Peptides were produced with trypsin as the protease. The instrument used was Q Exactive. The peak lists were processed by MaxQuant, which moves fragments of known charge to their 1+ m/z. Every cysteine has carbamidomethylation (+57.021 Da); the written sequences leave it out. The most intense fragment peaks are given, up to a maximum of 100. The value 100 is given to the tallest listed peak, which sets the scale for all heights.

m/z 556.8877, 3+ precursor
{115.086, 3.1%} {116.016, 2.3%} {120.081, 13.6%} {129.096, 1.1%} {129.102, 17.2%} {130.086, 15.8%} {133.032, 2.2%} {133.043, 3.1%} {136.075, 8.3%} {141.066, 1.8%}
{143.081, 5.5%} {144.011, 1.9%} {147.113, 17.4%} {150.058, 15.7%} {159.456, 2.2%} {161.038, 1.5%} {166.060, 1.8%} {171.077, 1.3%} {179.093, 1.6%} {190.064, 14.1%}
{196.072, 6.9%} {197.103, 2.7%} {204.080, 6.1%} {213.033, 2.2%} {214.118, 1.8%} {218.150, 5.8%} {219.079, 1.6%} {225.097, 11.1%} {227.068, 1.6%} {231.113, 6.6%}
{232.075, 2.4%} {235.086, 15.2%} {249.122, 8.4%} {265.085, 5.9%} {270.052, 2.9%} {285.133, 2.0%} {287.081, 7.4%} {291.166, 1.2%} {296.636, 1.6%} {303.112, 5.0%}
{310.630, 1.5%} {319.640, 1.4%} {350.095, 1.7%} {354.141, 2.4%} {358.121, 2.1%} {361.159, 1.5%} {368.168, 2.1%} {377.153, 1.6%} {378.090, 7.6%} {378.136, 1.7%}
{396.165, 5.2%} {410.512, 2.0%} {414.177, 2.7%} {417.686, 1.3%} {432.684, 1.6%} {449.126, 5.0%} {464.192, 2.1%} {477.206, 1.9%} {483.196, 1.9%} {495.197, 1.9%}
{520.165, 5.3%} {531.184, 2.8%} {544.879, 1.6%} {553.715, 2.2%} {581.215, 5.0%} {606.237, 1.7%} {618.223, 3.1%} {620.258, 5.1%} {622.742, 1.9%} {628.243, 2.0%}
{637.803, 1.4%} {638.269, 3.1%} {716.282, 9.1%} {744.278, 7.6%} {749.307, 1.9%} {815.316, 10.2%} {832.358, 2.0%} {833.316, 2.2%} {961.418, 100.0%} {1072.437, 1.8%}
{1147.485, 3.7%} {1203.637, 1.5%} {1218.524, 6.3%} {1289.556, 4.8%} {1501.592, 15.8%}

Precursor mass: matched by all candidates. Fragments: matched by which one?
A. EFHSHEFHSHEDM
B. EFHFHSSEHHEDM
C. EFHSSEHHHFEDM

Answer: A

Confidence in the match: very strong
Peak identities: 120.081 imm(F); 150.058 y1; 249.122 a2; 265.085 y2; 310.630 b5-H2O++; 319.640 b5++; 378.136 y6++; 396.165 b3-H2O; 414.177 b3; 483.196 b4-H2O; 531.184 y4; 618.223 y5; 620.258 b5-H2O; 628.243 y10++; 638.269 b5; 749.307 b6-H2O; 1501.592 b12-H2O